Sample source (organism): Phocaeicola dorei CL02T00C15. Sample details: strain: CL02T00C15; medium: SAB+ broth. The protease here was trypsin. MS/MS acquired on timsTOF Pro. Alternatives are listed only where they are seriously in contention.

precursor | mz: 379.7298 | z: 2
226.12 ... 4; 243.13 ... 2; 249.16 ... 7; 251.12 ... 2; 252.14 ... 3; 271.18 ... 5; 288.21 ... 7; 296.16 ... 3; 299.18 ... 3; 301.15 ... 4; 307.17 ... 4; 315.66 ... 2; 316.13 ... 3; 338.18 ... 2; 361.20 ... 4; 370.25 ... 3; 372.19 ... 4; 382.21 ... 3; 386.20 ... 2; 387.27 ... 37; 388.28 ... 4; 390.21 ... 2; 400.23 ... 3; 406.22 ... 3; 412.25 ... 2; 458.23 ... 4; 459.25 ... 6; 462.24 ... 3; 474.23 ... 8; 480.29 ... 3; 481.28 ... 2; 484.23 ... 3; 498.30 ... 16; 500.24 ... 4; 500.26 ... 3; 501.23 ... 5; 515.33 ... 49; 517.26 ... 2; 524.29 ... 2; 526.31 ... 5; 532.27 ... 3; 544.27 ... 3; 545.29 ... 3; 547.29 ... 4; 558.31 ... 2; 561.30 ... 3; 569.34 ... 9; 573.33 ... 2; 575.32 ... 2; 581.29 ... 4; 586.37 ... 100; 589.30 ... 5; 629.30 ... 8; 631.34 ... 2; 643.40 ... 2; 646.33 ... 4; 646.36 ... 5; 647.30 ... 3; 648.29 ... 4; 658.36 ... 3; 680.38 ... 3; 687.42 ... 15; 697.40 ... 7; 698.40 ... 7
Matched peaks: 288.21 (y2), 387.27 (y3), 515.33 (y4), 586.37 (y5), 687.42 (y6), 372.19 (b4), 271.18 (y2-NH3), 370.25 (y3-NH3), 498.30 (y4-NH3), 569.34 (y5-NH3), 226.12 (b3-H2O), 301.15 (int TAQ)
Best hit: ATAQVLR, probability 0.99
Elemental formula: C32H59N11O10 | Error: +0.5 ppm | Share of listed intensity explained: 58% | Bond coverage: 5 of 6 | Observed mass: 757.445 Da